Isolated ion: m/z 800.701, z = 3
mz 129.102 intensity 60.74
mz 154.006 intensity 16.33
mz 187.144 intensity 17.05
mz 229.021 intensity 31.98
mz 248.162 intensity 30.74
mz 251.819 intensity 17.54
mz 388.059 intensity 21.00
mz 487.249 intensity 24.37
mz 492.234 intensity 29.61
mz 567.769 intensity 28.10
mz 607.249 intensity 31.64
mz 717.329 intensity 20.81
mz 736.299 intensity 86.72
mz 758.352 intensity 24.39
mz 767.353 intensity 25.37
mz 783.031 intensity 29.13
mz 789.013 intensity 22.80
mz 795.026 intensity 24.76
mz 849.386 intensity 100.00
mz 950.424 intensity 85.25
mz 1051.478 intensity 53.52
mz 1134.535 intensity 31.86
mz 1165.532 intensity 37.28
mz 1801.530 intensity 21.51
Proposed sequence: KSDGVKESSESTNTTIEDEDTK (strong)
Modifications: none; Formula: C95H158N26O46; Calculated mass: 2399.0824 Da; Share of listed intensity explained: 77%; Backbone bonds with an ion: 10 of 21; Protein: Calcium/calmodulin-dependent protein kinase type II subunit alpha (CAMK2A, Q9UQM7); Residues: 323-344; Organism: Homo sapiens
Fragment annotation:
m/z 129.102: y1-H2O
m/z 248.162: y2
m/z 487.249: b5
m/z 492.234: y4
m/z 567.769: b11 2+
m/z 607.249: y5
m/z 717.329: b14-NH3 2+
m/z 736.299: y6
m/z 767.353: b15-H2O 2+
m/z 795.026: precursor-NH3 3+
m/z 849.386: y7
m/z 950.424: y8
m/z 1051.478: y9
m/z 1134.535: b11
m/z 1165.532: y10

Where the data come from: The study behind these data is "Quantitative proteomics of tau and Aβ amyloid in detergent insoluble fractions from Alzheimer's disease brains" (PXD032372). The biological source of the sample is Homo sapiens. Sample conditions: material: frontal cortex; clinical group: Alzheimer's disease. The digest was prepared with trypsin. Instrument used: Orbitrap Eclipse. Fragmentation used: HCD.